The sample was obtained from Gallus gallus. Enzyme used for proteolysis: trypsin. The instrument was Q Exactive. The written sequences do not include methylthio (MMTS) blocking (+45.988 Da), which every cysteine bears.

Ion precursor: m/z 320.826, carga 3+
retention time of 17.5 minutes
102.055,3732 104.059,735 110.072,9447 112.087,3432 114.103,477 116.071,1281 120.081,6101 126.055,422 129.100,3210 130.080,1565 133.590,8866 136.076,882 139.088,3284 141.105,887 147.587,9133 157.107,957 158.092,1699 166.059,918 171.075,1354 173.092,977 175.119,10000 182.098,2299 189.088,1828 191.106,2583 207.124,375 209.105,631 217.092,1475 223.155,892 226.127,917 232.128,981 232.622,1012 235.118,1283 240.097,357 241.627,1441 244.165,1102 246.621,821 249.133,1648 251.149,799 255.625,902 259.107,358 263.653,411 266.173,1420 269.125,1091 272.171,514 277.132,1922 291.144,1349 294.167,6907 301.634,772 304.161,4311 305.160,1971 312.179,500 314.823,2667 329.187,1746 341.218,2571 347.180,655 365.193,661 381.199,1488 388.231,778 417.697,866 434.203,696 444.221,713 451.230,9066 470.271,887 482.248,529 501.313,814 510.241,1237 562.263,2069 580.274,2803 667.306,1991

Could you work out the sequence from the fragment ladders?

The precursor m/z of 320.826 at charge 3+ translates to a neutral mass of 959.456 Da.

Series: y; read from: C-terminus; start: water plus a proton (19.018):
y1 175.119: +156.101 = R
y2 304.161: +129.042 = E
y3 451.230: +147.069 = F
y4 580.274: +129.044 = E
y5 667.306: +87.032 = S
Step from the final y ion to the whole peptide (MH+): 293.16 = a gap, perhaps H + R

Take a proton (1.007) as the start and read the b series from the N-terminus:
b2 294.167: +293.160 = a gap, perhaps H + R
b3 381.199: +87.032 = S
b4 510.241: +129.042 = E
Between the last b ion and the whole peptide (MH+ - H2O): 432.21 = a gap that this step does not resolve

These singly charged ions give only part of the sequence: [293.160 Da]SEFER.

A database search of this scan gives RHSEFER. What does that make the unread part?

Gap 293.160 -> RH (293.160)
The whole peptide comes to 959.457 Da, against 959.456 measured.

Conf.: 99%
Marked peaks: 175.119 (y1) | 304.161 (y2) | 451.230 (y3) | 580.274 (y4) | 667.306 (y5) | 294.167 (b2) | 147.587 (b2 2+) | 381.199 (b3) | 191.106 (b3 2+) | 510.241 (b4) | 255.625 (b4 2+) | 157.107 (y1-H2O) | 158.092 (y1-NH3) | 434.203 (y3-NH3) | 562.263 (y4-H2O) | 182.098 (b3-H2O 2+) | 246.621 (b4-H2O 2+) | 266.173 (a2) | 482.248 (a4) | 314.823 (prec-H2O 3+) | 102.055 (imm(E)) | 110.072 (imm(H)) | 112.087 (imm(R-NH3)) | 120.081 (imm(F))